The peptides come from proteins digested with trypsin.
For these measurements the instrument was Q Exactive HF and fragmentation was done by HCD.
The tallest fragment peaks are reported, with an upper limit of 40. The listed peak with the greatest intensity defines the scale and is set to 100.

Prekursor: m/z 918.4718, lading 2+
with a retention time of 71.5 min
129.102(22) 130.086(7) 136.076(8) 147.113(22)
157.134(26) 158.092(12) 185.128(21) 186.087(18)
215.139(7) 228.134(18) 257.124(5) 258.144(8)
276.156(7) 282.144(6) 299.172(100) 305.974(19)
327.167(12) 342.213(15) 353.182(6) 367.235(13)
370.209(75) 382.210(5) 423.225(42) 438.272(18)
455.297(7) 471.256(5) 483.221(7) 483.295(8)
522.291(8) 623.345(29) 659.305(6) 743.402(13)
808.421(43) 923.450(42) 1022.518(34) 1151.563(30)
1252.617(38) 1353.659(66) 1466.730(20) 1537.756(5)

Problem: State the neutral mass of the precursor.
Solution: Using (m/z − 1.00728) × 2, the mass is 1834.929 Da.

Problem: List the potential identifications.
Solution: ALNALTTEVDGQTVFEK [99%]

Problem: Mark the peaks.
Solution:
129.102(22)[y1-H2O] 130.086(7)[y1-NH3] 136.076(8)[unassigned] 147.113(22)[y1]
157.134(26)[a2] 158.092(12)[internal NA-CO] 185.128(21)[b2] 186.087(18)[internal NA]
215.139(7)[internal LT] 228.134(18)[internal LN] 257.124(5)[unassigned] 258.144(8)[y2-H2O]
276.156(7)[y2] 282.144(6)[b3-NH3] 299.172(100)[b3] 305.974(19)[unassigned]
327.167(12)[unassigned] 342.213(15)[a4] 353.182(6)[b4-NH3] 367.235(13)[unassigned]
370.209(75)[b4] 382.210(5)[unassigned] 423.225(42)[y3] 438.272(18)[unassigned]
455.297(7)[a5] 471.256(5)[unassigned] 483.221(7)[unassigned] 483.295(8)[b5]
522.291(8)[y4] 623.345(29)[y5] 659.305(6)[unassigned] 743.402(13)[unassigned]
808.421(43)[y7] 923.450(42)[y8] 1022.518(34)[y9] 1151.563(30)[y10]
1252.617(38)[y11] 1353.659(66)[y12] 1466.730(20)[y13] 1537.756(5)[y14]